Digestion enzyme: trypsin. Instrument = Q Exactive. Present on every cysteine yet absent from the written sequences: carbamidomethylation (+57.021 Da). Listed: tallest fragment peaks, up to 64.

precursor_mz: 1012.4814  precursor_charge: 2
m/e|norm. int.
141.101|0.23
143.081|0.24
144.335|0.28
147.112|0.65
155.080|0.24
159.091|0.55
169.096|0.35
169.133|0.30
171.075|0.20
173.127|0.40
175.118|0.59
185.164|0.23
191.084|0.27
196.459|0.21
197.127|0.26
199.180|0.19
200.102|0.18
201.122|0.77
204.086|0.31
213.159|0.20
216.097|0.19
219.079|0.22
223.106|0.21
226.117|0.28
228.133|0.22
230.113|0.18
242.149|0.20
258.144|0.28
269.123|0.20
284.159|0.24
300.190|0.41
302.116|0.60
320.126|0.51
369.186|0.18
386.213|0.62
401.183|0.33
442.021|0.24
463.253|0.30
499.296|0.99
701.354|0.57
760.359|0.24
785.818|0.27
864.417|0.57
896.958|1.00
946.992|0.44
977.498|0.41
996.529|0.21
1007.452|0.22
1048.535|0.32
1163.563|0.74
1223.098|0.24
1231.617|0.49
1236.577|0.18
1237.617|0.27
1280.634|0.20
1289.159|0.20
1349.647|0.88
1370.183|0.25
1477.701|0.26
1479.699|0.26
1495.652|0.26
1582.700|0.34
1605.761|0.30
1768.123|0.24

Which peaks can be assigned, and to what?
175.118: y_1 | 386.213: y_3 | 499.296: y_4 | 701.354: y_6 | 864.417: y_7 | 977.498: y_8 | 1048.535: y_9 | 1163.563: y_10 | 1349.647: y_11 | 1477.701: y_12 | 1605.761: y_13 | 219.079: b_2 | 320.126: b_3 | 369.186: y_3-NH3 | 302.116: b_3-H2O | 401.183: b_4-H2O | 191.084: a_2 | 159.091: immonium W

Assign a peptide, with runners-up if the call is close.
SMTVQQWDAIYSDLPNR
Confidence: 99%
Also possible: n/a